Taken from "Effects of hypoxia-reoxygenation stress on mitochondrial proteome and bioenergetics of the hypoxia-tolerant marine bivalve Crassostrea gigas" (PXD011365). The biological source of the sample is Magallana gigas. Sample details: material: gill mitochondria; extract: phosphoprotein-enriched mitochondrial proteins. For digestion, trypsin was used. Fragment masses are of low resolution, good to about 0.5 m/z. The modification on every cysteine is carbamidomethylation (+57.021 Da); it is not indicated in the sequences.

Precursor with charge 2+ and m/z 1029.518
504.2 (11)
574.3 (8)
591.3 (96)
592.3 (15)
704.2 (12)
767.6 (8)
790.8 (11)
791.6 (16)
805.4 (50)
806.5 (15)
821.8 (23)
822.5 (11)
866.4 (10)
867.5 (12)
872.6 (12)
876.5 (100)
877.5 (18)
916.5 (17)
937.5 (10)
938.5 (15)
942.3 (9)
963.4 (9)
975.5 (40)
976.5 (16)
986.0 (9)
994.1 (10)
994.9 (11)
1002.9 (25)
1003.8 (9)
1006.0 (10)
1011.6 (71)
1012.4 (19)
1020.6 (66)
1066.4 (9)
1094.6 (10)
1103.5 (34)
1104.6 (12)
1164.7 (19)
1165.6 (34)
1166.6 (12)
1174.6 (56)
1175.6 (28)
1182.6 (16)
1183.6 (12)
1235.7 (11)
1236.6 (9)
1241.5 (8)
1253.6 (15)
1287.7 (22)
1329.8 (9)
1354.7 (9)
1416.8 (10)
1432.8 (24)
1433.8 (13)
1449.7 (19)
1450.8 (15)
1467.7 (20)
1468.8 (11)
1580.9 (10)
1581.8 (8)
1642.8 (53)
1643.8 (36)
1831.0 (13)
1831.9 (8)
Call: QVSTPEEIAQVATISANGDK
Confidence: 99%
PTMs: none; Formula: C86H144N24O34; Explained intensity: 74%; Cleavages seen: 13 of 19; Residues the ladder does not order: Q1-V2, P5-E6, A16-K20
Matched peaks: 876.5 y9, 591.3 y6, 1020.6 precursor-H2O++, 1174.6 y12, 1642.8 y16, 805.4 y8, 975.5 y10, 1643.8 y16 M+1, 1103.5 y11, 1165.6 b11-NH3, 1175.6 y12 M+1, 821.8 y16++, 1287.7 y13, 1467.7 b14, 1164.7 b11-H2O, 1449.7 b14-H2O, 877.5 y9 M+1, 1182.6 b11, 976.5 y10 M+1, 592.3 y6 M+1, 806.5 y8 M+1, 1253.6 b12, 1450.8 b14-H2O M+1, 938.5 b9-NH3, 1831.0 y18, 1166.6 b11-NH3 M+1, 704.2 y7, 1183.6 b11 M+1, 1104.6 y11 M+1, 872.6 y17++, 867.5 b8-NH3, 1468.8 b14 M+1, 504.2 y5, 1235.7 b12-H2O, 937.5 b9-H2O, 866.4 b8-H2O, 1416.8 y14, 1354.7 b13, 1831.9 y18 M+1, 574.3 y6-NH3